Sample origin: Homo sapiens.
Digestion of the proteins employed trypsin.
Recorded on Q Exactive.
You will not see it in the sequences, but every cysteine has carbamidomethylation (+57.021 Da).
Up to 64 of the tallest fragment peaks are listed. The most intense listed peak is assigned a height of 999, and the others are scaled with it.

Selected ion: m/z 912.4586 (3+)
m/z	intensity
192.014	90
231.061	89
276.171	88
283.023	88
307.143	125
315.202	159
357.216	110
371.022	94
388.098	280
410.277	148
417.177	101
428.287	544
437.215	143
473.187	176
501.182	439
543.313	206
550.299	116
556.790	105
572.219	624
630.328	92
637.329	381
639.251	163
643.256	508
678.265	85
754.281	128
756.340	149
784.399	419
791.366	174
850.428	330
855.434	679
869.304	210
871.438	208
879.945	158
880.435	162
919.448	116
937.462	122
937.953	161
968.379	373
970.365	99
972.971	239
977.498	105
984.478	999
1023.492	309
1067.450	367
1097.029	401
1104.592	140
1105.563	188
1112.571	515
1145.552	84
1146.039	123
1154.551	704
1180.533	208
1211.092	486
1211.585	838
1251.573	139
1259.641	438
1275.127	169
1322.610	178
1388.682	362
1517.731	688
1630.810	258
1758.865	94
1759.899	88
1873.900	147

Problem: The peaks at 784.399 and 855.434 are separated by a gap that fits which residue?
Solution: The separation is 71.035, consistent with alanine (A) at residue mass 71.037.

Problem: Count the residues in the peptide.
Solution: It contains 23 residues.

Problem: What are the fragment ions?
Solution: 437.215 (y3 +FDR) | 550.299 (y4 +L) | 637.329 (y5 +S) | 784.399 (y6 +F) | 855.434 (y7 +A) | 984.478 (y8 +E) | 1112.571 (y9 +K) | 556.790 (y9++) | 1259.641 (y10 +F) | 630.328 (y10++) | 1388.682 (y11 +E) | 1517.731 (y12 +E) | 1630.810 (y13 +I) | 1758.865 (y14 +Q) | 879.945 (y14++) | 1873.900 (y15 +D) | 937.462 (y15++) | 972.971 (y16++ +A) | 1023.492 (y17++ +T) | 1097.029 (y18++ +F) | 1154.551 (y19++ +D) | 1211.092 (y20++ +I) | 1275.127 (y21++ +K) | 850.428 (y21+++) | 315.202 (b3 +SVK) | 428.287 (b4 +I) | 543.313 (b5 +D) | 977.498 (b9) | 1105.563 (b10 +Q) | 1146.039 (y19-NH3++) | 410.277 (b4-H2O) | 276.171 (internal-FK) | 357.216 (internal-KID) | 1211.585 (y20++ 13C)

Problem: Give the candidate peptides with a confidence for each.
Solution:
1) SVKIDFTADQIEEFKEAFSLFDR - 99%